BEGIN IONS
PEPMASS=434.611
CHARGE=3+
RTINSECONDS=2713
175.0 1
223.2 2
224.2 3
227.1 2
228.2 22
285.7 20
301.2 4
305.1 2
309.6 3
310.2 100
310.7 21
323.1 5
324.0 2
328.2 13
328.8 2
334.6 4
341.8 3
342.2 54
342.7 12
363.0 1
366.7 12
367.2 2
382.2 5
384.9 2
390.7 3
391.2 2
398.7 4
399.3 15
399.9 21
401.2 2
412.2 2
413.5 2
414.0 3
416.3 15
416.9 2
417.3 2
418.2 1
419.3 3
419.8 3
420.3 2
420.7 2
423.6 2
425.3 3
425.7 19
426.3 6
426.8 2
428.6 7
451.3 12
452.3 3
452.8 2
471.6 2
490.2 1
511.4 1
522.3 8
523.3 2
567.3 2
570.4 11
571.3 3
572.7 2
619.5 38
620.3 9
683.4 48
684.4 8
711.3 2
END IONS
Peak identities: y1 451.3, y2 522.3, y3 619.5, y3²⁺ 310.2, y4²⁺ 366.7, b3 570.4, b3²⁺ 285.7, b4 683.4, b4²⁺ 342.2, b6²⁺ 426.3, y1+i 452.3, y2+i 523.3, b3+i 571.3, y3+i 620.3, b4+i 684.4
Best candidate: (tmtpro)-HGALPAK(tmtpro)
ID confidence: 90%
Modifications: a TMTpro tag on the N-terminus and a TMTpro tag on K7
Calculated monoisotopic mass: 1300.8113 Da
Matched intensity: 58%
Bond coverage: 4 of 6
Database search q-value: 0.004
Residues whose order the peaks leave open: H1-A3

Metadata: Source species: Streptomyces formicae. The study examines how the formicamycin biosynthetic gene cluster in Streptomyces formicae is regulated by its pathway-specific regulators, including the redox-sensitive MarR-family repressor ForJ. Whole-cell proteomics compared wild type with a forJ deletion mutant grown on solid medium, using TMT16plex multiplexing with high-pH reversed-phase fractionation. Sample details: material: whole-cell biomass; medium: SFM agar; time: 5 days growth. Digestion: trypsin. Instrument: Orbitrap Eclipse (fragmentation by CID). Fragments were measured at unit resolution, so match them within 0.5 m/z.